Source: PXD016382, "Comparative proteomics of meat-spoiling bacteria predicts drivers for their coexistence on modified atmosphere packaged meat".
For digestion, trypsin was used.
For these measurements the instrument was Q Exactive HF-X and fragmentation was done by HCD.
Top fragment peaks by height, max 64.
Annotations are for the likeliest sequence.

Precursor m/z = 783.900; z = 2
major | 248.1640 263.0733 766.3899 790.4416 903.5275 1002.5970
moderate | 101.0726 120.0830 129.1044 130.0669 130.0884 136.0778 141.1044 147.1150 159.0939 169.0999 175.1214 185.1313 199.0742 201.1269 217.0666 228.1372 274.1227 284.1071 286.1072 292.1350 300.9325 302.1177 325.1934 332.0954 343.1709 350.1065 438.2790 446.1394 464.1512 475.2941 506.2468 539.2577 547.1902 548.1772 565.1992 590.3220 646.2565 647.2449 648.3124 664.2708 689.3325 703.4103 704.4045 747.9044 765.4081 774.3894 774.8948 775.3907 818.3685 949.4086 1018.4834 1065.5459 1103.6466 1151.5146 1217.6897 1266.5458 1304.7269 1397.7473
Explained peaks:
* 129.1044 = y1-H2O
* 130.0884 = y1-NH3
* 147.1150 = y1
* 199.0742 = b2-CH4SO
* 201.1269 = TV internal
* 228.1372 = NI internal
* 248.1640 = y2
* 263.0733 = b2
* 286.1072 = b3-CH4SO
* 332.0954 = b3-H2O
* 350.1065 = b3
* 446.1394 = b4-H2O
* 464.1512 = b4
* 475.2941 = y4
* 547.1902 = b5-H2O
* 548.1772 = b5-NH3
* 565.1992 = b5
* 590.3220 = y5
* 646.2565 = b6-H2O
* 647.2449 = b6-NH3
* 664.2708 = b6
* 703.4103 = y6
* 774.8948 = prec-H2O^2
* 775.3907 = prec-NH3^2
* 790.4416 = y7
* 903.5275 = y8
* 1002.5970 = y9
* 1103.6466 = y10
* 1217.6897 = y11
* 1304.7269 = y12
Peptide: M[+15.9949]DSNTVLSLDNITK
Confidence: 99%
Also possible: -
Modifications: oxidation on M1 | Molecular formula: C64H111N17O26S | Matched intensity: 64% | Bond coverage: 11 of 13 | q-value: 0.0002 | Source protein: ABC transporter ATP-binding protein (yhcH, A0A1D2JW17) | Order not fixed by the main ion series: M1-D2, N11-I12